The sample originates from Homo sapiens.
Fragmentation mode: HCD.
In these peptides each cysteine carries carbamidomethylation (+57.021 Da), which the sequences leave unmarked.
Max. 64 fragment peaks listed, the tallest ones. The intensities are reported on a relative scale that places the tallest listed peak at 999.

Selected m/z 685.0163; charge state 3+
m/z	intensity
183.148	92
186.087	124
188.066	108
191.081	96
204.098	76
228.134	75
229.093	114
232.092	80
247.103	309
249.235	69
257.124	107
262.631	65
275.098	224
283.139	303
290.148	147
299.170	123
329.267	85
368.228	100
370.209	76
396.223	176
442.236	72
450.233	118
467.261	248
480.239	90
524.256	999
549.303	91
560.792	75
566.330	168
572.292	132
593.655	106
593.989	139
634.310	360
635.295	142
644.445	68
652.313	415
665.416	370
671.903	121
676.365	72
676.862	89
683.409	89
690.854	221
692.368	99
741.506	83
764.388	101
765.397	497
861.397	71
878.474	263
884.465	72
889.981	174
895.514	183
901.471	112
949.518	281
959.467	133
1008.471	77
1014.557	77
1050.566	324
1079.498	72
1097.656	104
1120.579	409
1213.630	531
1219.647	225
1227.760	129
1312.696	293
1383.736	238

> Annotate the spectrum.
290.15 is y2 +DR | 524.26 is y4 +PH | 262.63 is y4 2+ | 652.31 is y5 +Q | 765.40 is y6 +L | 878.47 is y7 +L | 949.52 is y8 +A | 1050.57 is y9 +T | 1213.63 is y10 +Y | 1312.70 is y11 +V | 1383.74 is y12 +A | 692.37 is y12 2+ | 889.98 is y16 2+ | 593.66 is y16 3+ | 188.07 is b2 +[+43.0058]-SG | 275.10 is b3 +S | 634.31 is y5-H2O | 247.10 is a3 | 186.09 is int. AN | 228.13 is int. NL | 283.14 is int. PAN | 299.17 is int. ANL | 370.21 is int. ANLA | 396.22 is int. PANL | 467.26 is int. PANLA | 566.33 is int. PANLAV | 593.99 is y16 3+ isotope

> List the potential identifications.
[+43.0058]-SGSPANLAVYTALLQPHDR
Estimated confidence: very high